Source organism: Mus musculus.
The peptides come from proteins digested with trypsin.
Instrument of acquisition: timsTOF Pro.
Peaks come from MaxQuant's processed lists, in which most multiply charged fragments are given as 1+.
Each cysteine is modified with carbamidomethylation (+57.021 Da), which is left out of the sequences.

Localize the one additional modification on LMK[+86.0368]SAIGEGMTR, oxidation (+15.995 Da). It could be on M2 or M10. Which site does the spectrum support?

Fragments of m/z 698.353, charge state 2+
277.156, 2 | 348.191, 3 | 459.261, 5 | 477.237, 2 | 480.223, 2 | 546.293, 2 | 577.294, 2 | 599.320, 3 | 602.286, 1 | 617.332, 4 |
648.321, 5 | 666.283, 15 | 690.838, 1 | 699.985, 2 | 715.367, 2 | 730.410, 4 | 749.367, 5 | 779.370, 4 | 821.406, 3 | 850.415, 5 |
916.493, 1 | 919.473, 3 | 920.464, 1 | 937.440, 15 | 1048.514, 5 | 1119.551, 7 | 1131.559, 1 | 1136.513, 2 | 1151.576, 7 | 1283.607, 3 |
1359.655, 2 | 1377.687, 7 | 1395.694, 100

The modification is on M10: LMK[+86.0368]SAIGEGM[+15.9949]TR. y6+ at 666.283, y9+ at 937.440 and y10+ at 1151.576: consistent with M10, not with M2.

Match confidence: 90%
Ion assignments:
- 1395.694: prec+
- 937.440: y9+
- 666.283: y6+
- 1151.576: y10+
- 459.261: b3+
- 850.415: y8+
- 779.370: y7+
- 730.410: b6+
- 617.332: b5+
- 599.320: b5-H2O+
- 480.223: y4+
- 546.293: b4+
- 602.286: b11-H2O++
- 916.493: b8+